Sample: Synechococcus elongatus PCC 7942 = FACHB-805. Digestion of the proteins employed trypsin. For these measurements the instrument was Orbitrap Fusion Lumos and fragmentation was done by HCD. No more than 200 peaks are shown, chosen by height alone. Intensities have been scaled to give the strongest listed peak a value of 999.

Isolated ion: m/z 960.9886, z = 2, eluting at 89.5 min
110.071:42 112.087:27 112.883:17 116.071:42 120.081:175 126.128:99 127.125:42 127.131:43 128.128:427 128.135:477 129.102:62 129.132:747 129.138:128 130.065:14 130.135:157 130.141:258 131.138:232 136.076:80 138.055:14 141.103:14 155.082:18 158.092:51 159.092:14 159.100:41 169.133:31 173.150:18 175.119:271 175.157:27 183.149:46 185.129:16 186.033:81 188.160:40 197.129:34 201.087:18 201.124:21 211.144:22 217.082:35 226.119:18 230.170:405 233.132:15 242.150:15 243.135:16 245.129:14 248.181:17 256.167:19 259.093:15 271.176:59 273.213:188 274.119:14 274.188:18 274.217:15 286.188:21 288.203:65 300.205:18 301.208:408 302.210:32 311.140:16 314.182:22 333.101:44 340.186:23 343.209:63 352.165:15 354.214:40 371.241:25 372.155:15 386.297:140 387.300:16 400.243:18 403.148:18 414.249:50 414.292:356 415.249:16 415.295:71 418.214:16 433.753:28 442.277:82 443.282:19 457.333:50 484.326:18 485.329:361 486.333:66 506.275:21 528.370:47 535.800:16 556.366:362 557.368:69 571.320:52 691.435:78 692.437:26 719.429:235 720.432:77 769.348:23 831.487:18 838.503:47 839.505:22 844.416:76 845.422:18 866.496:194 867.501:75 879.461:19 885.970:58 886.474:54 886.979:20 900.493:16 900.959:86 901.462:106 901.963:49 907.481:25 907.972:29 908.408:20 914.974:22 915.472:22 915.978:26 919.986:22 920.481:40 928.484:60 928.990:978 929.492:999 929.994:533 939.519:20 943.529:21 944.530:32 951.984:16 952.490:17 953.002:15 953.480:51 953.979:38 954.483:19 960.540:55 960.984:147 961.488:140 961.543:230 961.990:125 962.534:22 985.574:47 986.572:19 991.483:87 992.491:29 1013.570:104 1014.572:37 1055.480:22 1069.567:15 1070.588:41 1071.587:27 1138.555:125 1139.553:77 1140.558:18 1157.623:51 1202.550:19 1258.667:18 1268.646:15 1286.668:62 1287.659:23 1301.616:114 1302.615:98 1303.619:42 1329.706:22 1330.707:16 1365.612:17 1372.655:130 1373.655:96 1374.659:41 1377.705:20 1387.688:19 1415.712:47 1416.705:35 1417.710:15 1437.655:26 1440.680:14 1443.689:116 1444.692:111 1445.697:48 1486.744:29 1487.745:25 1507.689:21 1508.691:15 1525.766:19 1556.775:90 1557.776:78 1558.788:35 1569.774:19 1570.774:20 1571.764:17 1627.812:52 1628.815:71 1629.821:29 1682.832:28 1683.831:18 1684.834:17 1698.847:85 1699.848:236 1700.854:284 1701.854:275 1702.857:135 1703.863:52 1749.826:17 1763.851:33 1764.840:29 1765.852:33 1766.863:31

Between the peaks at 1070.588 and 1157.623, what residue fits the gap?
The residue mass of serine (S) is 87.032, which matches the gap of 87.035.

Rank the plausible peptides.
[TMT6plex]-ALAAYFFGSEEAM[Oxidation]IR
Confidence: 99%
Other possibilities: none close

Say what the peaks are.
immonium R-NH3: 112.087
immonium F: 120.081
reporter: 126.128
reporter: 127.125
reporter: 127.131
reporter: 128.128
reporter: 128.135
reporter: 129.132
reporter: 129.138
reporter: 130.135
reporter: 130.141
reporter: 131.138
immonium Y: 136.076
y1-NH3: 158.092
y1: 175.119
LA internal: 185.129
EA internal: 201.087
SE internal: 217.082
tag ion: 230.170
LAA internal: 256.167
EE internal: 259.093
y2-NH3: 271.176
a1: 273.213
a1+i: 274.217
y2: 288.203
b1: 301.208
b1+i: 302.210
YF internal: 311.140
FFG internal: 352.165
y3-CH4SO: 371.241
a2: 386.297
a2+i: 387.300
GSEE internal: 403.148
b2: 414.292
b2+i: 415.295
y3-NH3: 418.214
y4-CH4SO: 442.277
y4-CH4SO+i: 443.282
a3: 457.333
b3: 485.329
b3+i: 486.333
y4: 506.275
a4: 528.370
b4: 556.366
b4+i: 557.368
y5-CH4SO: 571.320
a5: 691.435
a5+i: 692.437
b5: 719.429
b5+i: 720.432
a6: 838.503
a6+i: 839.505
y8-CH4SO: 844.416
y8-CH4SO+i: 845.422
b6: 866.496
b6+i: 867.501
y8: 908.408
precursor-CH4SO²⁺: 928.990
precursor-CH4SO²⁺+i: 929.492
precursor-CH4SO²⁺+2i: 929.994
precursor-H2O²⁺: 951.984
precursor-H2O²⁺+i: 952.490
precursor-H2O²⁺+2i: 953.002
precursor²⁺: 960.984
precursor²⁺+i: 961.488
precursor²⁺+2i: 961.990
a7: 985.574
a7+i: 986.572
y9-CH4SO: 991.483
y9-CH4SO+i: 992.491
b7: 1013.570
b7+i: 1014.572
y9: 1055.480
b8: 1070.588
b8+i: 1071.587
y10-CH4SO: 1138.555
y10-CH4SO+i: 1139.553
y10-CH4SO+2i: 1140.558
b9: 1157.623
y10: 1202.550
a10: 1258.667
b10-H2O: 1268.646
b10: 1286.668
b10+i: 1287.659
y11-CH4SO: 1301.616
y11-CH4SO+i: 1302.615
y11-CH4SO+2i: 1303.619
y11: 1365.612
y12-CH4SO: 1372.655
y12-CH4SO+i: 1373.655
y12-CH4SO+2i: 1374.659
b11: 1415.712
b11+i: 1416.705
b11+2i: 1417.710
y13-CH4SO: 1443.689
y13-CH4SO+i: 1444.692
y13-CH4SO+2i: 1445.697
b12: 1486.744
b12+i: 1487.745
y13: 1507.689
y13+i: 1508.691
y14-CH4SO: 1556.775
y14-CH4SO+i: 1557.776
y14-CH4SO+2i: 1558.788
b13-CH4SO: 1569.774
b13-CH4SO+i: 1570.774
b13-CH4SO+2i: 1571.764

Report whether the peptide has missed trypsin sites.
None present.